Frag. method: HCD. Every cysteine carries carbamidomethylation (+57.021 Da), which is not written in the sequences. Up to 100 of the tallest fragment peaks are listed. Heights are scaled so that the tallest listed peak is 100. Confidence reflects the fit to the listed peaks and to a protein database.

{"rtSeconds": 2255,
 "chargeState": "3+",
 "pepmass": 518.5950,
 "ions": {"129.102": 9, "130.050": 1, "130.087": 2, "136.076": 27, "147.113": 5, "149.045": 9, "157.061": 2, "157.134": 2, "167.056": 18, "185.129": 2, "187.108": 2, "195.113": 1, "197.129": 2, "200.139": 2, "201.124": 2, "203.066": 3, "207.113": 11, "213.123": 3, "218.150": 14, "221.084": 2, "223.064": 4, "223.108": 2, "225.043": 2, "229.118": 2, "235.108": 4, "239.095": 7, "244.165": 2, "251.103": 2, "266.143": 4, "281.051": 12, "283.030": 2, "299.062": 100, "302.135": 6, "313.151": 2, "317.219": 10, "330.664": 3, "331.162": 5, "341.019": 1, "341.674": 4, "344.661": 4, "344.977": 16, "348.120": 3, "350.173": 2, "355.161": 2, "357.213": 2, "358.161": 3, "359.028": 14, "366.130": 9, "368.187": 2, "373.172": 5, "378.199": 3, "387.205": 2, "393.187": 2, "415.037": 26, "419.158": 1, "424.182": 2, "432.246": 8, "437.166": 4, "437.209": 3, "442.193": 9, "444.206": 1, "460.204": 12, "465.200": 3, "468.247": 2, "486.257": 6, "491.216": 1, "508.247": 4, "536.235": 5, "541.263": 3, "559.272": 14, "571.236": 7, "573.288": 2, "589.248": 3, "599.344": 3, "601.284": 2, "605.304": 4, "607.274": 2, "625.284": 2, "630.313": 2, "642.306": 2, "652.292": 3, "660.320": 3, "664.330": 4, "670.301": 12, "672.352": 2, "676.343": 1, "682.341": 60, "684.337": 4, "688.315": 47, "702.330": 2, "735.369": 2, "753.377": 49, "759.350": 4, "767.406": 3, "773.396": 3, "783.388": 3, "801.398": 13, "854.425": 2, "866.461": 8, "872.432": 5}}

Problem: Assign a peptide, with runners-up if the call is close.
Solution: SDKEVEIAYSDVAK
Assignment confidence: 0.99

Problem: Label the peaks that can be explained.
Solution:
ion	m/z
y1-H2O	129.10
y1-NH3	130.09
imm Y	136.08
y1	147.11
int IA-CO	157.13
int IA	185.13
y2-H2O	200.14
y2-NH3	201.12
b2	203.07
int AY-CO	207.11
y2	218.15
int YS-CO	223.11
int EV	229.12
int AY	235.11
int YS	251.10
int SDV	302.14
b3-H2O	313.15
y3	317.22
b3	331.16
y6++	341.67
b6++	344.66
int YSD-H2O	348.12
int DKE-H2O	355.16
int KEV	357.21
int EVE	358.16
int YSD	366.13
y7-H2O++	368.19
int DKE	373.17
y4	432.25
int AYSD	437.17
b4-H2O	442.19
b4	460.20
int YSDV	465.20
int KEVE	486.26
b5-H2O	541.26
b5	559.27
a6	660.32
y6-H2O	664.33
b6-H2O	670.30
y6	682.34
b6	688.32
y7-H2O	735.37
y7	753.38
b7-H2O	783.39
b7	801.40
b8-H2O	854.43
y8	866.46
b8	872.43

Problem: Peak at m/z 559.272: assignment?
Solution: The peak at m/z 559.272 is the ion b5, which here means the first 5 residues (SDKEV), charge 1+.

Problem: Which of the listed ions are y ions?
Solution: y1, y2, y3, y4, y6, y7 and y8.

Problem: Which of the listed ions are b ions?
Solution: b2, b3, b4, b5, b6, b7 and b8.